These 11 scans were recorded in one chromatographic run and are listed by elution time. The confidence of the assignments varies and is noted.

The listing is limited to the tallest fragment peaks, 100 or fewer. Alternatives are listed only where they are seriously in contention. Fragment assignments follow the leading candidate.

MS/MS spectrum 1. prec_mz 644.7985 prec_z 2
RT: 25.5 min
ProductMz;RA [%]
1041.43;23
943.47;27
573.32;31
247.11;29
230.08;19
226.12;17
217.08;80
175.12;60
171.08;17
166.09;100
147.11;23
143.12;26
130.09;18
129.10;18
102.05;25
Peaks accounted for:
147.11,y1
573.32,y5
943.47,y9
217.08,b2
129.10,y1-H2O
130.09,y1-NH3
102.05,imm(E)
Putative peptide: TDEPSGEPESLK (prob. 90%)
Molecular formula: C53H85N13O24
Precursor error: -0.5 ppm
Protein match: Helicase ATP-binding domain-containing protein (PANT1444_LOCUS15776, A0A7S0HQI1)
Location: 30-41
Taxon: Phaeocystis antarctica

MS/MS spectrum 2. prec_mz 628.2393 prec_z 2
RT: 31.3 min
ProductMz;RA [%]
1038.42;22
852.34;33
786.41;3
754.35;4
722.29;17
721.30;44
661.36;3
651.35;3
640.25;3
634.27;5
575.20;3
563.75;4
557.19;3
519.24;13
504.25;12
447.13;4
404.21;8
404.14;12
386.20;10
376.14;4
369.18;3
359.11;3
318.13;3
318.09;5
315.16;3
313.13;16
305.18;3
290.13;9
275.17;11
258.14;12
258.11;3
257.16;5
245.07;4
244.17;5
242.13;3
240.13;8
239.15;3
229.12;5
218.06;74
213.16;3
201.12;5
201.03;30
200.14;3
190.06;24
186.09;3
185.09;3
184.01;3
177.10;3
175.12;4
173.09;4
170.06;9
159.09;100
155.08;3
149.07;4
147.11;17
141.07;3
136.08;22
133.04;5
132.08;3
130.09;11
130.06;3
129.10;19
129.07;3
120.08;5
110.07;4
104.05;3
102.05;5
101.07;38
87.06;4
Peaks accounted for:
147.11,y1
275.17,y2
404.21,y3
519.24,y4
634.27,y5
721.30,y6
852.34,y7
1038.42,y8
218.06,b2
404.14,b3
129.10,y1-H2O
130.09,y1-NH3
257.16,y2-H2O
258.14,y2-NH3
386.20,y3-H2O
190.06,a2
376.14,a3
245.07,DE internal
258.11,EQ internal
290.13,WM-CO internal
318.09,SDD internal
318.13,WM internal
447.13,SDDE internal
101.07,imm(Q)
102.05,imm(E)
104.05,imm(M)
133.04,imm(C(cam))
159.09,imm(W)
Putative peptide: GC[Carbamidomethyl]WMSDDEQK (prob. 99%)
Molecular formula: C50H74N14O20S2
Precursor error: -0.4 ppm
Protein match: Uncharacterized protein (PANT1444_LOCUS3472, A0A7S0E3T2)
Location: 285-294
Taxon: Phaeocystis antarctica

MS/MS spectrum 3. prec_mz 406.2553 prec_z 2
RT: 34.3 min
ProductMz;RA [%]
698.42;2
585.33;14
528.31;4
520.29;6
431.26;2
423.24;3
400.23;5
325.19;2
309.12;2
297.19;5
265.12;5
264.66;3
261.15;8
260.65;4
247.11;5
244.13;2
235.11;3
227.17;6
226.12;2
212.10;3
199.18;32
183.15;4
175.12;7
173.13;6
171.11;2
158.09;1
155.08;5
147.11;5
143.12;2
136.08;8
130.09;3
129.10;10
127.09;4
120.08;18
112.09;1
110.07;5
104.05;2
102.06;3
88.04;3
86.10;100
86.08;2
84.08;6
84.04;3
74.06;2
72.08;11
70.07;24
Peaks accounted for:
147.11,y1
261.15,y2
431.26,y4
528.31,y5
264.66,y5²⁺
585.33,y6
698.42,y7
227.17,b2
129.10,y1-H2O
130.09,y1-NH3
244.13,y2-NH3
199.18,a2
127.09,GP-CO internal
143.12,LG-CO internal
155.08,GP internal
171.11,LG internal
212.10,GPG internal
325.19,LGPG internal
70.07,imm(P)
84.08,imm(K-NH3)
86.10,imm(L/I)
Putative peptide: LLGPGLNK (prob. 99%)
Molecular formula: C37H66N10O10
Precursor error: -0.4 ppm
Protein match: Ribosomal protein (PANT1444_LOCUS17041, A0A7S0F5E8)
Location: 135-142
Taxon: Phaeocystis antarctica

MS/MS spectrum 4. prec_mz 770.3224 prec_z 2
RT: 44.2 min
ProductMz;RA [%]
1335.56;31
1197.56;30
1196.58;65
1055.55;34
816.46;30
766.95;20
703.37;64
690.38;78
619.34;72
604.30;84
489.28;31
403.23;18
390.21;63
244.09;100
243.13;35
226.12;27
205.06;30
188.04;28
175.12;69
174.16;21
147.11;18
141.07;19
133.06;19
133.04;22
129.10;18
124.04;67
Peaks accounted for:
175.12,y1
390.21,y3
489.28,y4
604.30,y5
703.37,y6
816.46,y7
1335.56,y11
205.06,b2
141.07,b2-CH4SO
133.04,imm(C(cam))
Putative peptide: GM[Oxidation]C[Carbamidomethyl]DDELVDVTNR (prob. 99%)
Molecular formula: C59H98N18O26S2
Precursor error: -2.5 ppm
Protein match: Clathrin heavy chain (PANT1444_LOCUS15705, A0A7S0HVD5)
Location: 243-255
Taxon: Phaeocystis antarctica

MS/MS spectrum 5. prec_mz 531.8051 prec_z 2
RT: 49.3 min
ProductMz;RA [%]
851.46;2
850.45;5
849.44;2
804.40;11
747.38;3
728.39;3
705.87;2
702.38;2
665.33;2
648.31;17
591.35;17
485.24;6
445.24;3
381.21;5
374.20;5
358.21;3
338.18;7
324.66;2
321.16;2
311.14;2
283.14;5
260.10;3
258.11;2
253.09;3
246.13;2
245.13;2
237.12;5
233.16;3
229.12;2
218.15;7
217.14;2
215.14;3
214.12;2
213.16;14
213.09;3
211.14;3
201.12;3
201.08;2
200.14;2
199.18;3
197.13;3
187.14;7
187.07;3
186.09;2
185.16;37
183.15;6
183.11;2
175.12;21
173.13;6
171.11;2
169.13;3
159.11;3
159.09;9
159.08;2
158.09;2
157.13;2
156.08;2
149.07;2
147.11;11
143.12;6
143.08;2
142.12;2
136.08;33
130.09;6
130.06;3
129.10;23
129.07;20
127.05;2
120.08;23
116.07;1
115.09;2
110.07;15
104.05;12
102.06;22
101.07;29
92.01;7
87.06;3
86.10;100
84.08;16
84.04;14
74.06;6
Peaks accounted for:
147.11,y1
218.15,y2
381.21,y3
591.35,y5
850.45,y7
213.16,b2
129.10,y1-H2O
130.09,y1-NH3
200.14,y2-H2O
201.12,y2-NH3
702.38,y6-NH3
185.16,a2
374.20,PLY internal
445.24,PLYA internal
84.04,imm(Q-NH3)
84.08,imm(K-NH3)
86.10,imm(L/I)
101.07,imm(Q)
104.05,imm(M)
136.08,imm(Y)
Putative peptide: VIMQPLYAK (prob. 98%)
Molecular formula: C50H83N11O12S
Precursor error: +1.2 ppm
Protein match: Acetohydroxy-acid reductoisomerase (PANT1444_LOCUS11805, A0A7S0ERF5)
Location: 296-304
Taxon: Phaeocystis antarctica

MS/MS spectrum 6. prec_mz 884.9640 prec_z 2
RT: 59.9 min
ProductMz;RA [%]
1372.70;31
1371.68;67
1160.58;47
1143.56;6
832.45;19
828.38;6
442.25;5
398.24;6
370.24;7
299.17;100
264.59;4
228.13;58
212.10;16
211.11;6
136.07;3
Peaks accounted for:
832.45,y7
1160.58,y11
1371.68,y13
228.13,b2
299.17,b3
398.24,b4
370.24,y3-H2O
442.25,y4-NH3
1143.56,y11-NH3
211.11,b2-NH3
212.10,PN internal
Putative peptide: VQAVPNPGSSPEFAQLK (prob. 90%)
Molecular formula: C79H125N21O25
Precursor error: -1.2 ppm
Protein match: Chloroplast light harvesting protein (PANT1444_LOCUS8751, A0A7S0EKQ4)
Location: 41-57
Taxon: Phaeocystis antarctica

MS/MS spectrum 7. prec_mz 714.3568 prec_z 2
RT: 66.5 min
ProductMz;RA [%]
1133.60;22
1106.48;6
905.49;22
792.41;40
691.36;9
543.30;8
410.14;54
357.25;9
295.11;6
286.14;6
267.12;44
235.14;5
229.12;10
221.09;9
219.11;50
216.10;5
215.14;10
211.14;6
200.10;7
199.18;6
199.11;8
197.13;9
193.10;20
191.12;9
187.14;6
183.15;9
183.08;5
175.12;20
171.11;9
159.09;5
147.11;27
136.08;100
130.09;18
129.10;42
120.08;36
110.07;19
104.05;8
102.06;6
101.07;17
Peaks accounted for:
147.11,y1
691.36,y6
792.41,y7
905.49,y8
1133.60,y10
295.11,b2
410.14,b3
129.10,y1-H2O
130.09,y1-NH3
267.12,a2
187.14,IT-CO internal
197.13,IT-H2O internal
215.14,IT internal
216.10,SQ internal
229.12,DL internal
101.07,imm(Q)
104.05,imm(M)
136.08,imm(Y)
Putative peptide: YMDLITSQDTLK (prob. 99%)
Molecular formula: C62H102N14O22S
Precursor error: -1.6 ppm
Protein match: Clathrin/coatomer adaptor adaptin-like N-terminal domain-containing protein (PANT1444_LOCUS19258, A0A7S0NE38)
Location: 301-312
Taxon: Phaeocystis antarctica

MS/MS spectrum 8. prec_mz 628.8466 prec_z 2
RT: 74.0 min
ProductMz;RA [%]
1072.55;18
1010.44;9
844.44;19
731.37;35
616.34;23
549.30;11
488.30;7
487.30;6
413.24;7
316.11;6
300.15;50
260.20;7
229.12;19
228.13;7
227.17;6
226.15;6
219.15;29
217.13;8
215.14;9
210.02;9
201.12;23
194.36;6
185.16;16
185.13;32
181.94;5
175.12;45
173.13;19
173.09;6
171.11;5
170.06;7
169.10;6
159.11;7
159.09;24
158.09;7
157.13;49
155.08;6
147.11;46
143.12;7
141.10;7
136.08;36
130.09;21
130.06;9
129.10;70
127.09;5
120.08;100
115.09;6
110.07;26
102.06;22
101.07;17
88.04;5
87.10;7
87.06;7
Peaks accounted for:
175.12,y1
487.30,y5
616.34,y6
731.37,y7
844.44,y8
185.13,b2
300.15,b3
413.24,b4
158.09,y1-NH3
157.13,a2
316.11,DEA internal
88.04,imm(D)
102.06,imm(E)
Putative peptide: AIDLIDEAAAVR (prob. 99%)
Molecular formula: C54H93N15O19
Precursor error: +1.1 ppm
Protein match: Clp R domain-containing protein (PANT1444_LOCUS13541, A0A7S0HT39)
Location: 455-466
Taxon: Phaeocystis antarctica

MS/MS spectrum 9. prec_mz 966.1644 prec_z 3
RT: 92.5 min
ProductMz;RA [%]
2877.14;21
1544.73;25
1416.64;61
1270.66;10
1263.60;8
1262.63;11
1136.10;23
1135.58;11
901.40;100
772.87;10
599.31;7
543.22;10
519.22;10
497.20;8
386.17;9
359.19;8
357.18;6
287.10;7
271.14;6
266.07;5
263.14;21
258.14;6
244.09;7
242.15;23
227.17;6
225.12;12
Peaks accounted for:
359.19,y3
519.22,y4
901.40,y8
1416.64,y13
1544.73,y14
772.87,y14²⁺
1135.58,y21²⁺
1270.66,y24²⁺
242.15,b2
357.18,b3
225.12,b2-NH3
227.17,LL internal
244.09,QD internal
258.14,GSL internal
271.14,NGV internal
287.10,DNG internal
386.17,DNGV internal
543.22,PGVEC[Carbamidomethyl] internal
Putative peptide: LQDNGVLLEGSLLKPSMTVPGVEC[Carbamidomethyl]PDK (prob. 90%)
Molecular formula: C125H210N32O42S2
Precursor error: -0.3 ppm
Protein match: Fructose-bisphosphate aldolase (PANT1444_LOCUS15377, A0A7S0EZV7)
Location: 221-247
Taxon: Phaeocystis antarctica

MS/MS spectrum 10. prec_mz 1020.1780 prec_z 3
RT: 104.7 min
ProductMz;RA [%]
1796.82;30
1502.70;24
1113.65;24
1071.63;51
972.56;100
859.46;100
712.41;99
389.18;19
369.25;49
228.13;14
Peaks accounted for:
712.41,y7
972.56,y9
1071.63,y10
369.25,b4
228.13,LN internal
Putative peptide: AIALLNEPVAGADDC[Carbamidomethyl]DSFQVIFPAAQVAR (prob. 60%)

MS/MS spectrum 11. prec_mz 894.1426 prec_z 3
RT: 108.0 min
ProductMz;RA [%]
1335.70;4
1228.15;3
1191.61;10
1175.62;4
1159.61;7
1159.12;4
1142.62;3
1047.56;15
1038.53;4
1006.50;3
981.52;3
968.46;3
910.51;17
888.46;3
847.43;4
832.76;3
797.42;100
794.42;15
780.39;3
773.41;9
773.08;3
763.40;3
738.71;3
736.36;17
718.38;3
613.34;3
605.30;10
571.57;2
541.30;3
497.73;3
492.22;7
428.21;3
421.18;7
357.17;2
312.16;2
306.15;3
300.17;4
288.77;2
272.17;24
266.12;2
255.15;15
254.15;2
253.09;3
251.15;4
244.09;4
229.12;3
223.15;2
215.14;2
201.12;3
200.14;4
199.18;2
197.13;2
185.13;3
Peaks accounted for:
613.34,y6
797.42,y8
910.51,y9
1047.56,y10
1175.62,y11
1038.53,y19²⁺
794.42,y22³⁺
300.17,b2
780.39,y8-NH3
272.17,a2
888.46,prec-NH3³⁺
185.13,AL internal
223.15,HL-CO internal
251.15,HL internal
253.09,HD internal
266.12,QH internal
306.15,PAH internal
421.18,PAHD internal
492.22,PAHDA internal
605.30,PAHDAL internal
Putative peptide: WLPAHDALLEM[Oxidation]LVQHLPSPAAAQR (prob. 90%)
Molecular formula: C121H190N34O33S
Precursor error: +3.9 ppm
Protein match: Tr-type G domain-containing protein (PANT1444_LOCUS1157, A0A7S0E0A0)
Location: 325-348
Taxon: Phaeocystis antarctica

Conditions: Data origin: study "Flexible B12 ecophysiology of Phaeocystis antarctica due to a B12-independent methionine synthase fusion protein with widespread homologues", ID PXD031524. The origin of the sample is Phaeocystis antarctica. The digestion used trypsin. The instrument used was Q Exactive.